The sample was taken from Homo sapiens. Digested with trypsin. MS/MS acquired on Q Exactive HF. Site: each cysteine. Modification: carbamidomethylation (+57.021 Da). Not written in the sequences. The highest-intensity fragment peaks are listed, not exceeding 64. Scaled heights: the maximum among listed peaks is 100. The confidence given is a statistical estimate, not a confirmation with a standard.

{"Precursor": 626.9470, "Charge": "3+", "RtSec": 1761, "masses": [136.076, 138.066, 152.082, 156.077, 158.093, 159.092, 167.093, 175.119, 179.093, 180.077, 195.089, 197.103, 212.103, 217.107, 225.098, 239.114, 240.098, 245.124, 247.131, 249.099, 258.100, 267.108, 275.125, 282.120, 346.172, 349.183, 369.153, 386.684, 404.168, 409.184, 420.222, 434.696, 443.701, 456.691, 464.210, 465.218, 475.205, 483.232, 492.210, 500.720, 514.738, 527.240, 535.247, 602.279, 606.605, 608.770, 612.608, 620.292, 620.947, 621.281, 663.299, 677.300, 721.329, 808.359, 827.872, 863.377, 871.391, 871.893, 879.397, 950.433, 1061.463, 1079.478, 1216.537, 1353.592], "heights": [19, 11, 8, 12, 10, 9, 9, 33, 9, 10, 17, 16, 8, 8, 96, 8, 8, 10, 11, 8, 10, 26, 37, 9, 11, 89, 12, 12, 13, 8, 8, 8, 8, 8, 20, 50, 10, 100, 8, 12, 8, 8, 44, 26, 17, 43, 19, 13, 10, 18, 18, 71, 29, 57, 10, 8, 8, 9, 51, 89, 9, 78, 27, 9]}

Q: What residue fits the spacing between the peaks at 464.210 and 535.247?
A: Observed difference: 71.037. Matching residue: alanine (A). Residue mass: 71.037.

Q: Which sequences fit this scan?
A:
1) HSGSR[Deamidated]HHEAASWADSSR	strong, 90%

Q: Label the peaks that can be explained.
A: y(1)-NH3 = 158.093, imm(W) = 159.092, y(1) = 175.119, a(2) = 197.103, b(2) = 225.098, internal-HE-CO = 239.114, y(2)-NH3 = 245.124, internal-HH-CO = 247.131, internal-HE-H2O = 249.099, internal-HE = 267.108, internal-HH = 275.125, b(3) = 282.120, y(3) = 349.183, b(4) = 369.153, internal-HHE = 404.168, internal-HEAA = 409.184, b(8)-NH3(2+) = 456.691, y(4) = 464.210, internal-HHEA = 475.205, b(9)-NH3(2+) = 492.210, b(9)(2+) = 500.720, b(10)-H2O(2+) = 527.240, y(5) = 535.247, y(11)(2+) = 608.770, precursor-H2O(3+) = 620.947, precursor-H2O(3+) isotope = 621.281, b(6) = 663.299, y(12)(2+) = 677.300, y(6) = 721.329, y(7) = 808.359, y(15)(2+) = 827.872, y(16)(2+) = 871.391, y(16)(2+) isotope = 871.893, y(8) = 879.397, y(9) = 950.433, y(10)-H2O = 1061.463, y(10) = 1079.478, y(11) = 1216.537, y(12) = 1353.592

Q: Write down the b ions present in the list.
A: b2, b3, b4, b6 and b9.